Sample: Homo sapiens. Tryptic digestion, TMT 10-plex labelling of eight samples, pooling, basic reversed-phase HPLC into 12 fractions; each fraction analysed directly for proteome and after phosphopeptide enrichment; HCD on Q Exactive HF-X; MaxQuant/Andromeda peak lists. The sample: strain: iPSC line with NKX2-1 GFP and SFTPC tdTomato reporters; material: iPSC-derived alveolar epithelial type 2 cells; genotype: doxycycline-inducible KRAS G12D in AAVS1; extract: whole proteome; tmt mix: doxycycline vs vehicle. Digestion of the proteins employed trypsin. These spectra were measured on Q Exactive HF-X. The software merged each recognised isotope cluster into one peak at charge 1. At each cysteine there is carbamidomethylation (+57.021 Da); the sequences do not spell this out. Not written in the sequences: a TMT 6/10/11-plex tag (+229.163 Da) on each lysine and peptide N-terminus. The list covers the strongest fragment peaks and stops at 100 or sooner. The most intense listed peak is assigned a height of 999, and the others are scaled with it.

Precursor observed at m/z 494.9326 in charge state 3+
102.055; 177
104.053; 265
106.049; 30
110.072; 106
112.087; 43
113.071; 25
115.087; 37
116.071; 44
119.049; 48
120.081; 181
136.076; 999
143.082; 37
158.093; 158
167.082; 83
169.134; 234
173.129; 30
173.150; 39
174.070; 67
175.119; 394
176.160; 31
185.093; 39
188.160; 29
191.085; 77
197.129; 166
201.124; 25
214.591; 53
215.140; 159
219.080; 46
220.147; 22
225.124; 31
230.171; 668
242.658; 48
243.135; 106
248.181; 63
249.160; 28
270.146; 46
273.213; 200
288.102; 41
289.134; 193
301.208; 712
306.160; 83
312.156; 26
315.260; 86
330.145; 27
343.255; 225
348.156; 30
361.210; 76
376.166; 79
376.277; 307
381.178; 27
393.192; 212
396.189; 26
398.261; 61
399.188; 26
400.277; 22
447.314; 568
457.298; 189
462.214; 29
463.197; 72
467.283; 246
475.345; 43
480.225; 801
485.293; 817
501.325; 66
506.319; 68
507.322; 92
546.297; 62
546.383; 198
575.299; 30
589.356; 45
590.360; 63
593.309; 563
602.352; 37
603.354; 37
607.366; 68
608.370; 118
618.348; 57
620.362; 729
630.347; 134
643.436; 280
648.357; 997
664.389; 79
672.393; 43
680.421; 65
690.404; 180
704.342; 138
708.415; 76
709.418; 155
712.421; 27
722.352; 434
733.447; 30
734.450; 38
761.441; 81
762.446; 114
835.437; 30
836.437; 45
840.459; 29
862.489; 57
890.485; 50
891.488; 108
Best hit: APSYLEISSMR
Assignment confidence: 0.99
Share of listed intensity explained: 68% | Cleavages seen: 10 of 10 | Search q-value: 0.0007 | Protein match: General transcription factor II-I (GTF2I, P78347) | Location: 917-927 | Measured neutral mass: 1481.776 Da
What each peak is:
136.076 → immonium Y
648.357 → b4
485.293 → b3
480.225 → y4
620.362 → a4
301.208 → b1
230.171 → whole tag
593.309 → y5
722.352 → y6
175.119 → y1
104.053 → immonium M
467.283 → b3-H2O
393.192 → y3
273.213 → a1
289.134 → y2-NH3
457.298 → a3
102.055 → immonium E
215.140 → int(LE-CO)
158.093 → y1-NH3
704.342 → y6-H2O
630.347 → b4-H2O
243.135 → int(LE)
167.082 → int(PS-H2O)
306.160 → y2
761.441 → b5
376.166 → y3-NH3
191.085 → int(SM-CO)
463.197 → y4-NH3
398.261 → b2
862.489 → a6
890.485 → b6
219.080 → int(SM)
112.087 → immonium R-NH3
185.093 → int(PS)
225.124 → int(LE-H2O)
835.437 → y7
348.156 → int(PSY)
173.129 → int(IS-CO)
733.447 → a5
575.299 → y5-H2O
462.214 → y4-H2O
330.145 → int(PSY-H2O)
201.124 → int(IS)